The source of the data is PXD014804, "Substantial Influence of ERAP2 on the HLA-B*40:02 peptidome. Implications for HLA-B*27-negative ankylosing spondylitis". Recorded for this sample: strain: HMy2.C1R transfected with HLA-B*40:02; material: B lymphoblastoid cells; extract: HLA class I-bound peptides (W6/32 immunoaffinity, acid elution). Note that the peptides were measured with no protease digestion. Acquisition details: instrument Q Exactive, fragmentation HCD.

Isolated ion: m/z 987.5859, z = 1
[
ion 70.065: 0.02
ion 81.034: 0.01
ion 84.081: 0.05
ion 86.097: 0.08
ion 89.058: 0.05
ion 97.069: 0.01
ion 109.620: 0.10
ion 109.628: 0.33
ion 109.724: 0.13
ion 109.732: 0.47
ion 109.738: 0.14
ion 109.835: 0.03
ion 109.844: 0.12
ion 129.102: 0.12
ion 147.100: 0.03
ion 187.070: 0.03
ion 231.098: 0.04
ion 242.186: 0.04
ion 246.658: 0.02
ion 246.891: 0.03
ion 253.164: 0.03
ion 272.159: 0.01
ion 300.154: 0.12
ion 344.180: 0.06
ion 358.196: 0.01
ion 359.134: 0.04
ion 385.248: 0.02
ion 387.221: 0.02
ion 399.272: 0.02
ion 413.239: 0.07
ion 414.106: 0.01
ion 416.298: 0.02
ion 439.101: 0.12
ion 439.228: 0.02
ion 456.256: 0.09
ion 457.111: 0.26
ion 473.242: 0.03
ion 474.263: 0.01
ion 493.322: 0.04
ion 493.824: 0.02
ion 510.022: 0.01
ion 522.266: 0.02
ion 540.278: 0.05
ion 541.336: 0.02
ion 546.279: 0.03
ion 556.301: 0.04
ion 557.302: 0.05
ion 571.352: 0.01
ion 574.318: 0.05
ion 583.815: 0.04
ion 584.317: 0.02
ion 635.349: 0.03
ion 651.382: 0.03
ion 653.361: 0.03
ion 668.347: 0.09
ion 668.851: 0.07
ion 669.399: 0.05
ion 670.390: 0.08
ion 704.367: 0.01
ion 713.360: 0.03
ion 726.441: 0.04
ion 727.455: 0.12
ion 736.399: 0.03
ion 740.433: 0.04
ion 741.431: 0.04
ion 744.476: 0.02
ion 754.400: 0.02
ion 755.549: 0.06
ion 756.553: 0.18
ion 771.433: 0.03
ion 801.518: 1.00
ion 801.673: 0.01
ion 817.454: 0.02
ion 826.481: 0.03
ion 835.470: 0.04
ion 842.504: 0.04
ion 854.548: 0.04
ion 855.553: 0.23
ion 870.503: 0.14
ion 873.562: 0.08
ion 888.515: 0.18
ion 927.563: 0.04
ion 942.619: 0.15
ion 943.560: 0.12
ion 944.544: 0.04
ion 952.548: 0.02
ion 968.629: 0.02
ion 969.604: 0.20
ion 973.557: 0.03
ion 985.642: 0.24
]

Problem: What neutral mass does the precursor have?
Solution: The neutral mass is 986.579 Da, from (m/z − 1.00728) × 1.

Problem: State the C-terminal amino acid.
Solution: Valine (V)

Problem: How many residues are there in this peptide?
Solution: Number of residues: 9.

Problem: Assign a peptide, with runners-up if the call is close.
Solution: GEIRTITVV - 99%

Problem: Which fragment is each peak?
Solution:
86.097  imm L/I
187.070  b2
272.159  a3
300.154  b3
439.228  b4-NH3
456.256  b4
540.278  b5-NH3
557.302  b5
653.361  b6-NH3
670.390  b6
771.433  b7
801.518  y7
842.504  a8
870.503  b8